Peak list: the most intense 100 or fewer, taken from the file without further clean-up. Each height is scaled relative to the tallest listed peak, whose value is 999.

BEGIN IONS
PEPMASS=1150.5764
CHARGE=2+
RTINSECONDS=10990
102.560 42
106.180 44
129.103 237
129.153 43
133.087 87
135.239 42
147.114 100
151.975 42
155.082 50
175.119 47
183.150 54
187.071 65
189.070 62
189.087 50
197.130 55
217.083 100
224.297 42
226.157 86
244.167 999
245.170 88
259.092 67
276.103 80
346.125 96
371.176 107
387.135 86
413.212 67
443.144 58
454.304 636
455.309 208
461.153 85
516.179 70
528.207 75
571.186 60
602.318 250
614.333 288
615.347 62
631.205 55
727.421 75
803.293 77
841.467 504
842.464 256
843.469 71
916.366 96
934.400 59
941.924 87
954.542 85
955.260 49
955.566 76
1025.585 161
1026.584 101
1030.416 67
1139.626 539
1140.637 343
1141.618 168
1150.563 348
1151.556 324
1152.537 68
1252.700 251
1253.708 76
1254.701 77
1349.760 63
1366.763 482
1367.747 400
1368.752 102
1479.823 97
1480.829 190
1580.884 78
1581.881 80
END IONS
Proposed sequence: GMSEEDATLNLNAINLC(+57.02)PLPK
Chance of being right: 99%
Modifications: carbamidomethylation on C17 | Precursor mass error: +8.4 ppm | Intensity explained: 70% | Species: Homo sapiens | Observed mass: 2299.138 Da
Peak labels: y(1) 147.114; y(2) 244.167; y(4) 454.304; y(5) 614.333; y(6) 727.421; y(7) 841.467; y(8) 954.542; y(9) 1025.585; y(10) 1139.626; y(11) 1252.700; y(12) 1366.763; y(13) 1479.823; y(14) 1580.884; b(2) 189.070; b(3) 276.103; b(9) 934.400; y(1)-H2O 129.103; y(2)-H2O 226.157; b(4)-H2O 387.135; b(5)-H2O 516.179; b(6)-H2O 631.205; b(8)-H2O 803.293; b(9)-H2O 916.366; b(10)-H2O 1030.416; internal DA 187.071; internal SE-CO 189.087; internal SE 217.083; internal EE 259.092; internal SEE 346.125; internal LC(+57.02)P 371.176; internal SEED 461.153; y(2) iso1 245.170; y(4) iso1 455.309; y(7) iso1 842.464; y(7) iso2 843.469; y(9) iso1 1026.584; y(10) iso1 1140.637; y(11) iso1 1253.708; y(14) iso1 1581.881

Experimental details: Biological source: Homo sapiens. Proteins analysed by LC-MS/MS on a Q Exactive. How were the ions fragmented? By HCD.